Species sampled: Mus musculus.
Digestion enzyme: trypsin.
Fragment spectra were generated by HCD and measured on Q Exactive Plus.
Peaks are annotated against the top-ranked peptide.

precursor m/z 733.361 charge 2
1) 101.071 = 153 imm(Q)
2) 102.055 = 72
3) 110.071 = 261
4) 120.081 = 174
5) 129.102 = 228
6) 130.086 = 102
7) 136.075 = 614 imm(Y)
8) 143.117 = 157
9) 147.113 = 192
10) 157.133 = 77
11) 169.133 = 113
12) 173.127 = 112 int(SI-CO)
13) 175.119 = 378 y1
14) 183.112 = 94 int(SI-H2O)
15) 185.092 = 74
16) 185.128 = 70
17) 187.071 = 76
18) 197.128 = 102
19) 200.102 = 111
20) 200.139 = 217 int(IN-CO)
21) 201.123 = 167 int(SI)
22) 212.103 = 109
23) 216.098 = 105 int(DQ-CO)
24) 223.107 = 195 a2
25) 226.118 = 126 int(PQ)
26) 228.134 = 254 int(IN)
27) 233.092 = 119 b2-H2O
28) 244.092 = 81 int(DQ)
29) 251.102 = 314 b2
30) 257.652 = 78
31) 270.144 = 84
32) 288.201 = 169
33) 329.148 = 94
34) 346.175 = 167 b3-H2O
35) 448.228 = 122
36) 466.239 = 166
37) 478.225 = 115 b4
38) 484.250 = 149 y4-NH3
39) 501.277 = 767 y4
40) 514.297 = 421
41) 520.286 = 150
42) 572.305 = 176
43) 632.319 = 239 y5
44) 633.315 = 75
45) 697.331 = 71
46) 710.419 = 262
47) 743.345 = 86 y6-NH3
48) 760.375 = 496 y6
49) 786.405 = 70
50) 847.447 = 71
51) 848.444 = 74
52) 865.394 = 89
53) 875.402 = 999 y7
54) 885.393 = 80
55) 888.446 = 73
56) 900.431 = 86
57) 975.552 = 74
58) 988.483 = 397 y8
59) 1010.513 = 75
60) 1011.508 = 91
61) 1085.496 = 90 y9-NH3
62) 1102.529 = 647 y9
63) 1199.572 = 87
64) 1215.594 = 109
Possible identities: {"YSINIDQMPQTR": "99%"}
Chemical formula: C62H100N18O21S
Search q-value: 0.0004
Source protein: Adhesion G protein-coupled receptor B1 (Adgrb1, Q3UHD1)
Position in protein: 1363-1374
Organism: Mus musculus
Measured neutral mass: 1464.707 Da